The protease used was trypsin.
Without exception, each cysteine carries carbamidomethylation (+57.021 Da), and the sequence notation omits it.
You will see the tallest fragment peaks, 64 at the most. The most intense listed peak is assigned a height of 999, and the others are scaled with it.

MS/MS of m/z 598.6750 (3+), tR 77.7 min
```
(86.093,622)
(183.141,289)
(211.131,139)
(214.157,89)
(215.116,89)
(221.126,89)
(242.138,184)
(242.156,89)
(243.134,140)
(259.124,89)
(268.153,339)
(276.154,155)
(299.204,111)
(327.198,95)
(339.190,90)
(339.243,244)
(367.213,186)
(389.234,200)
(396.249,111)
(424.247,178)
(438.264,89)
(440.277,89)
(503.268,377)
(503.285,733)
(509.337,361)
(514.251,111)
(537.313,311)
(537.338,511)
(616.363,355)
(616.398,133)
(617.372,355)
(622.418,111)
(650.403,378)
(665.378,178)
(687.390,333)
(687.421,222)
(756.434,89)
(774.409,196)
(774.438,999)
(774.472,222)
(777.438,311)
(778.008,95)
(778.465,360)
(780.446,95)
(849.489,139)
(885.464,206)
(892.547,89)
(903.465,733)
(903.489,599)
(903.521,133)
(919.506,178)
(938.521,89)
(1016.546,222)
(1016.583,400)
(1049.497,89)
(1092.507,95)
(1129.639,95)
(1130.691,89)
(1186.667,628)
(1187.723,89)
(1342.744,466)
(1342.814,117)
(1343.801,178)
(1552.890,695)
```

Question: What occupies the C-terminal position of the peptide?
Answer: Arginine [R].

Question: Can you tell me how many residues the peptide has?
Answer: Residues: 18.

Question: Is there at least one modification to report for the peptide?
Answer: No.

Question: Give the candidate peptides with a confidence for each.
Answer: GAIPIGVGLIESAINLTR, probability 99%

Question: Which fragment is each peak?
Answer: imm L/I 86.093; a(3) 214.157; int(IGVG) 327.198; y(4) 503.285; int(PIGVGL) 537.338; y(5) 616.363; y(6) 687.421; y(7)-18 756.434; y(7) 774.438; b(9) 778.465; y(8)-18 885.464; y(8) 903.489; y(9) 1016.583; y(10) 1129.639; y(11) 1186.667; y(13) 1342.744; y(15) 1552.890

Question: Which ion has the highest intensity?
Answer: Identity of m/z 774.438: y(7) - the last 7 residues (SAINLTR), charge 1+.

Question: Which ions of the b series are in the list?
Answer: b9.